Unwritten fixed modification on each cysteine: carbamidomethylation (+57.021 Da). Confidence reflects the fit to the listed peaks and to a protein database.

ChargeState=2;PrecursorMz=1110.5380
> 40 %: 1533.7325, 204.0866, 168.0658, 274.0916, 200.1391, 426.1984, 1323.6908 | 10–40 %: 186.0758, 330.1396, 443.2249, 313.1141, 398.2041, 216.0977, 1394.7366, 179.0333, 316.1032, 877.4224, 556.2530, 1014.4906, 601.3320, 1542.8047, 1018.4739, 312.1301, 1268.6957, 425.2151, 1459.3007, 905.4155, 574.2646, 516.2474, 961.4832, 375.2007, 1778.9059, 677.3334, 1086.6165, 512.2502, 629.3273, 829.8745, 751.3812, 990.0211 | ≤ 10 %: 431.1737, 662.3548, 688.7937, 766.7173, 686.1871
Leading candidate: QSNIMIPVFGDLTYEFSMK
Reliability: 0.90
Close rivals: n/a
Mods: none
Monoisotopic mass: 2219.0643 Da
Matched intensity: 36%
Cleavages seen: 8 of 18
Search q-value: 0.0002
From protein: Apolipoprotein B-100 (LOC106571178, A0A1S3M854)
Residues: 2790-2808
Taxon: Salmo salar
Peptide ends: one end was not made by the enzyme
Residues whose order the peaks leave open: Q1-S2, P7-D11, T13-E15, F16-K19
Fragment assignments: 1533.7325 y_13; 426.1984 b_4-NH3; 330.1396 b_3; 443.2249 b_4; 313.1141 b_3-NH3; 216.0977 b_2; 556.2530 b_5-H2O; 1018.4739 y_8; 312.1301 b_3-H2O; 425.2151 b_4-H2O; 905.4155 y_7; 574.2646 b_5; 516.2474 int PVFGD; 512.2502 y_4; 629.3273 int PVFGDL

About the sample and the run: Sample origin: Salmo salar. Protease: trypsin. Mass spectrometer: Q Exactive.